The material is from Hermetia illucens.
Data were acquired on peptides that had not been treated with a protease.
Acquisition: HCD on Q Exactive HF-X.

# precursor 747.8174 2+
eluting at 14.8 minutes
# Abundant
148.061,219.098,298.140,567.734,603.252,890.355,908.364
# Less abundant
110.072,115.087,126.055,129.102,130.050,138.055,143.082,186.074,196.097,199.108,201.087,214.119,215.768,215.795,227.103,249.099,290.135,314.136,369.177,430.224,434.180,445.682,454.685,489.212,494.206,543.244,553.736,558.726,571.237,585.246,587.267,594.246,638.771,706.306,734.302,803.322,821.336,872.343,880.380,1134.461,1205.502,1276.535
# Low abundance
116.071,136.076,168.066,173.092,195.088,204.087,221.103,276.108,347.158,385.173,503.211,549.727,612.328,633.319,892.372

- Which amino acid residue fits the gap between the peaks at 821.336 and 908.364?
  That is a gap of 87.028, so it matches serine (S) (residue mass 87.032).

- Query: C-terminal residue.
  E (glutamate).

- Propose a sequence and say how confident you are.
  (pyro)-QHGQHYSSPEAAAE (0.99)

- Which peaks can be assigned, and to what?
  148.061 -> y1 | 219.098 -> y2 | 290.135 -> y3 | 587.267 -> y6 | 249.099 -> b2 | 434.180 -> b4 | 571.237 -> b5 | 734.302 -> b6 | 821.336 -> b7 | 908.364 -> b8 | 454.685 -> b8++ | 503.211 -> b9++ | 1134.461 -> b10 | 567.734 -> b10++ | 1205.502 -> b11 | 603.252 -> b11++ | 1276.535 -> b12 | 638.771 -> b12++ | 130.050 -> y1-H2O | 201.087 -> y2-H2O | 803.322 -> b7-H2O | 890.355 -> b8-H2O | 445.682 -> b8-H2O++ | 494.206 -> b9-H2O++ | 558.726 -> b10-H2O++ | 594.246 -> b11-H2O++ | 221.103 -> a2 | 543.244 -> a5 | 706.306 -> a6 | 115.087 -> internal AA-CO | 143.082 -> internal AA | 195.088 -> internal HG | 199.108 -> internal PE-CO | 214.119 -> internal AAA | 227.103 -> internal PE | 298.140 -> internal PEA | 314.136 -> internal SPE | 369.177 -> internal PEAA | 385.173 -> internal SPEA | 110.072 -> H immonium | 136.076 -> Y immonium

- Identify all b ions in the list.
  b2, b4, b5, b6, b7, b8, b9, b10, b11 and b12.

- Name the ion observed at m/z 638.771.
  Peak m/z 638.771 -> b12++: the first 12 residues (QHGQHYSSPEAA), charge 2+.